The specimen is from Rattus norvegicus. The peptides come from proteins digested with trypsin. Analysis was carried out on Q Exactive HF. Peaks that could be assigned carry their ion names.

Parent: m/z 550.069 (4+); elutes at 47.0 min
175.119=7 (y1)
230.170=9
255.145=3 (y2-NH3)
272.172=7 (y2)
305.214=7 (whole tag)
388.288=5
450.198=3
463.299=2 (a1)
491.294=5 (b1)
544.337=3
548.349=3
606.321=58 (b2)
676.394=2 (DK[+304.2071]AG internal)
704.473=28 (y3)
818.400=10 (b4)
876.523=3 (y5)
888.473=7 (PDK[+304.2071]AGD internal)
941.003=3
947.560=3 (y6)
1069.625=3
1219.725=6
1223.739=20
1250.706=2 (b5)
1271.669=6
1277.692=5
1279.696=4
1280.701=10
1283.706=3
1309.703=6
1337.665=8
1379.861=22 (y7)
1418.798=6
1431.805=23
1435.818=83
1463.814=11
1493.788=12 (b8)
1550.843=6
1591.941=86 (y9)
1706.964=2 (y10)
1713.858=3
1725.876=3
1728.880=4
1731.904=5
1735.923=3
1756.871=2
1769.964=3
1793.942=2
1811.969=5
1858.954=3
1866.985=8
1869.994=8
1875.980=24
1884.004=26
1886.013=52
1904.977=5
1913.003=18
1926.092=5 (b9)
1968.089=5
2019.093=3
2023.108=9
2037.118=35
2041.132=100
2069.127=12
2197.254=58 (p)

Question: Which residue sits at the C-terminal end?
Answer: Arginine, written R.

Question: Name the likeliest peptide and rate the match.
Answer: [+304.2071]-WDPDK[+304.2071]AGDK[+304.2071]PR, 0.99

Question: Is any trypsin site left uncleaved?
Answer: The peptide has 1, after K5.

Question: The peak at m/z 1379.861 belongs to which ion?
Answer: You are looking at y7 at m/z 1379.861, which corresponds to the last 7 residues (KAGDKPR), charge 1+.

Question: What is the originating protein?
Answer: Succinate dehydrogenase [ubiquinone] iron-sulfur subunit, mitochondrial (Sdhb, P21913), residues 49 to 59 (shared; other genes: 1).

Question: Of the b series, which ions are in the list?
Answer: b1, b2, b4, b5, b8 and b9.